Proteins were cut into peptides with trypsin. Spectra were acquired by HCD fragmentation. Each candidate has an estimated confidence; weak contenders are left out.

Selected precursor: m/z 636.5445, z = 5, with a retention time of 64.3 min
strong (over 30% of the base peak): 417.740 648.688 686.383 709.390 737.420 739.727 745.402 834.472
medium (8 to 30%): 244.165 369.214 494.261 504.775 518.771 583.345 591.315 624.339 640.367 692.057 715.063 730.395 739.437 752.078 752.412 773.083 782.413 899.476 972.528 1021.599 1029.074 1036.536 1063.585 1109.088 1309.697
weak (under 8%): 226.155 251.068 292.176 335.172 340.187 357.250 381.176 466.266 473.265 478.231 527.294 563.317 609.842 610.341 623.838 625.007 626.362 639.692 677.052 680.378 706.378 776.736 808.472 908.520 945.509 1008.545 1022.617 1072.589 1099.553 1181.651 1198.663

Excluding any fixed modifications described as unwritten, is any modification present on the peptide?
Yes, this peptide has carbamidomethylation on C7 and carbamidomethylation on C18.

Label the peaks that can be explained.
244.165: y2 +PK
357.250: y3 +L
583.345: y5 +PE
292.176: y5^2+
640.367: y6 +G
737.420: y7 +P
369.214: y7^2+
834.472: y8 +P
417.740: y8^2+
715.063: y19^3+
527.294: b4
626.362: b5 +V
899.476: b7 +LC(cam)
1036.536: b8 +H
518.771: b8^2+
623.838: b10^2+ +PL
680.378: b11^2+ +L
625.007: b15^3+
972.528: b16^2+ +A
648.688: b16^3+
1029.074: b17^2+ +L
686.383: b17^3+
1109.088: b18^2+ +C(cam)
739.727: b18^3+
782.413: b19^3+ +Q
226.155: y2-18
945.509: y9-17
1008.545: a8
340.187: internal-PEL
381.176: internal-PGPE
478.231: internal-PPGPE
494.261: internal-PGPEL
591.315: internal-PPGPEL
624.339: b10^2+ iso1

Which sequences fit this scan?
1. LREQVLC(cam)HPLLEDRLALC(cam)QPPGPELPK 0.99

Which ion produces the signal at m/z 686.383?
What appears at m/z 686.383 is b17^3+, namely the first 17 residues (LREQVLCHPLLEDRLAL), charge 3+.

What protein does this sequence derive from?
Chromodomain-helicase-DNA-binding protein 8 (CHD8, Q9HCK8), residues 1896 to 1922.

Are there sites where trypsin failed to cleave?
Uncut after R2 and R14; total 2.

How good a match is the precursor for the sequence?
The calculated value is m/z 636.5431, and the resulting error is +2.2 ppm.